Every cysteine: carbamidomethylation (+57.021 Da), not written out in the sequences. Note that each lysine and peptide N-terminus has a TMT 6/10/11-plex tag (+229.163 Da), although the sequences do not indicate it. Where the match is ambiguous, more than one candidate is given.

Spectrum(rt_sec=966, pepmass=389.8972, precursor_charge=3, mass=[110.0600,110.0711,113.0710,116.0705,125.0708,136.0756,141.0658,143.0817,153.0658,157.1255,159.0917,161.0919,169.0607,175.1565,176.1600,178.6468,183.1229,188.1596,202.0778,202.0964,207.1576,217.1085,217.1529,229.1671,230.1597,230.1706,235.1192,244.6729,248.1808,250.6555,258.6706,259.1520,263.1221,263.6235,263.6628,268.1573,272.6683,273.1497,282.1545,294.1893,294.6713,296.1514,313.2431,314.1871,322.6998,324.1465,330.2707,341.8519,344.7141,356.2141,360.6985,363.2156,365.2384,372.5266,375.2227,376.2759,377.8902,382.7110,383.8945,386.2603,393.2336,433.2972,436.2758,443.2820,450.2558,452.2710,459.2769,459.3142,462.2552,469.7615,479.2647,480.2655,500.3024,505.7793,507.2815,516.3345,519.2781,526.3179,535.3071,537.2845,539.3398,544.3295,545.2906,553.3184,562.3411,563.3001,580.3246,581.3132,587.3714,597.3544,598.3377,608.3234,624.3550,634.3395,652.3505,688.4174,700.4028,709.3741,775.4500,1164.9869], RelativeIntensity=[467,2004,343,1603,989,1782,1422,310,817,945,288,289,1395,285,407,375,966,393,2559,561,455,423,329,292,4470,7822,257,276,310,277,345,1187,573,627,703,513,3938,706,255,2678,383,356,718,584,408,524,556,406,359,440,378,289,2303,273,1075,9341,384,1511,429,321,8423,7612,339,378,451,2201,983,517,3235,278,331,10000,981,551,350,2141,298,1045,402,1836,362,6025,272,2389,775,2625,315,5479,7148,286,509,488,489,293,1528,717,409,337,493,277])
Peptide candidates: {"YSTAT[Dehydrated]GK": 0.90}
Modified residues: dehydration on T5
Intensity explained: 59%
Bond coverage: 6 of 6
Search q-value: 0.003
Precursor neutral mass: 1166.670 Da
Assigned peaks: 113.0710 internal-T[Dehydrated]G-CO, 136.0756 Imm-Y, 141.0658 internal-T[Dehydrated]G, 217.1529 y2++, 230.1706 whole tag, 258.6706 y3++, 294.1893 y4++, 344.7141 y5++, 365.2384 a1+, 376.2759 y1+, 383.8945 precursor-H2O+++, 393.2336 b1+, 433.2972 y2+, 452.2710 a2+, 462.2552 b2-H2O+, 480.2655 b2+, 516.3345 y3+, 553.3184 a3+, 563.3001 b3-H2O+, 581.3132 b3+, 587.3714 y4+, 624.3550 a4+, 634.3395 b4-H2O+, 652.3505 b4+, 688.4174 y5+, 775.4500 y6+

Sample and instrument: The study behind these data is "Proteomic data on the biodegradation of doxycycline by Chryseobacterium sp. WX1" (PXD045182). Species: Chryseobacterium sp. P567. Sample conditions: strain: WX1; material: cells; time: 24 h; medium: doxycycline degradation medium. Digestion enzyme: trypsin. Instrument: Orbitrap Exploris 480; fragmentation: HCD.